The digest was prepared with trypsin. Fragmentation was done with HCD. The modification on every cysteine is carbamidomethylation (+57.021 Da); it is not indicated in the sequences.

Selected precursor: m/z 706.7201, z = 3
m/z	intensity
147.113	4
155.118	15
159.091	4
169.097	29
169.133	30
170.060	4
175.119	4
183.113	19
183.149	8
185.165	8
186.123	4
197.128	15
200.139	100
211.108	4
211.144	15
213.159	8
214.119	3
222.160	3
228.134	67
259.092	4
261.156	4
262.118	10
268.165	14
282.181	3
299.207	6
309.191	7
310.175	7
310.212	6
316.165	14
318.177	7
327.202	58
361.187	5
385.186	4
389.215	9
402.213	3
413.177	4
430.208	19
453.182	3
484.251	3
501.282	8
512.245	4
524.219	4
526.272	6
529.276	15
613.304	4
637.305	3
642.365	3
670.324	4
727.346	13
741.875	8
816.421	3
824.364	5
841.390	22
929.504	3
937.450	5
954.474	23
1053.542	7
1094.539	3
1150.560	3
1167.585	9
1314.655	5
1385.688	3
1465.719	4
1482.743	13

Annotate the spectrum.
147.11 is y1+; 169.10 is PA internal; 169.13 is PV-CO internal; 183.15 is LP-CO internal; 185.17 is LV-CO internal; 186.12 is NV-CO internal; 197.13 is PV internal; 200.14 is a2+; 211.11 is b2-NH3+; 211.14 is LP internal; 213.16 is LV internal; 214.12 is NV internal; 228.13 is b2+; 261.16 is y2+; 262.12 is FN internal; 268.17 is VPA internal; 299.21 is a3+; 309.19 is b3-H2O+; 310.18 is b3-NH3+; 310.21 is VLP internal; 316.17 is PAF internal; 318.18 is y3+; 327.20 is b3+; 361.19 is FNV internal; 389.22 is y4+; 430.21 is PAFN internal; 526.27 is y5+; 529.28 is PAFNV internal; 613.30 is y6+; 670.32 is y7+; 727.35 is y8+; 741.88 is y15++; 824.36 is y9-NH3+; 841.39 is y9+; 929.50 is b19++; 937.45 is y10-NH3+; 954.47 is y10+; 1053.54 is y11+; 1150.56 is y12-NH3+; 1167.59 is y12+; 1314.66 is y13+; 1385.69 is y14+; 1465.72 is y15-NH3+; 1482.74 is y15+

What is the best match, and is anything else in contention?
{"NLVLPVPAFNVINGGSHAGNK": "almost certain, 99%"}

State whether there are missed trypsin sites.
Count: 0.